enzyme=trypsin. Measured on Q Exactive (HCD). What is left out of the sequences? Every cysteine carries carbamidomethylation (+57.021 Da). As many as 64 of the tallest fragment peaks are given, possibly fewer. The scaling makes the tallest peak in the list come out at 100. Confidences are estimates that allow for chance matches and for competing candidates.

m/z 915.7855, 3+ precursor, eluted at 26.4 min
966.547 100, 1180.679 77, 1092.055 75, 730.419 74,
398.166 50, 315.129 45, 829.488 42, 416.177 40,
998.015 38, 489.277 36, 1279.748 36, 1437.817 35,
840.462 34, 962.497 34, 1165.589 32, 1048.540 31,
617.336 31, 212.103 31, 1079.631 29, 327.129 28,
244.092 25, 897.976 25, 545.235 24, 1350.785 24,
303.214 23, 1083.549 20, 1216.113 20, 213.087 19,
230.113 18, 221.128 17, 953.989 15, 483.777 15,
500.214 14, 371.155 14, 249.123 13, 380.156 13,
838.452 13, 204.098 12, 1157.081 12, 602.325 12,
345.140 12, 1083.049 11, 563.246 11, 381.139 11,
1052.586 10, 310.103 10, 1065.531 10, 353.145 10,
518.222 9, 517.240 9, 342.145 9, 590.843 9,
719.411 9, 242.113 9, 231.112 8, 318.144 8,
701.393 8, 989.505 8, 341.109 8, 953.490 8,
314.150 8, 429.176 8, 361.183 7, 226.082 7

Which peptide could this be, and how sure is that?
ADQTFSTAEDNQSAVTIHVLQGERK
Chance of being right: 99%
Other possibilities: none

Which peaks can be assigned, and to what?
internal-QT-H2O (212.10); internal-TF-CO (221.13); internal-QT (230.11); internal-TF-H2O (231.11); internal-DQ (244.09); internal-TF (249.12); y2 (303.21); b3 (315.13); internal-DQT-H2O (327.13); internal-DQT (345.14); b4-H2O (398.17); b4 (416.18); y8 2+ (483.78); y4 (489.28); b5-H2O (545.24); b5 (563.25); y10 2+ (590.84); y5 (617.34); y13 2+ (719.41); y6 (730.42); y7 (829.49); y15 2+ (840.46); y16 2+ (897.98); y17-H2O 2+ (953.49); y17-NH3 2+ (953.99); y17 2+ (962.50); y8 (966.55); y18-NH3 2+ (989.51); y18 2+ (998.02); y19 2+ (1048.54); y9 (1079.63); y20-H2O 2+ (1083.05); y20-NH3 2+ (1083.55); y20 2+ (1092.06); y21-NH3 2+ (1157.08); y21 2+ (1165.59); y10 (1180.68); y22 2+ (1216.11); y11 (1279.75); y12 (1350.79); y13 (1437.82)

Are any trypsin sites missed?
Missed cleavages: 1; C-terminal to R24.

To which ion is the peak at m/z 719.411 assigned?
m/z 719.411: y13 2+, the last 13 residues (SAVTIHVLQGERK), charge 2+.

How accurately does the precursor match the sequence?
The error is -0.7 ppm relative to the theoretical m/z of 915.7861.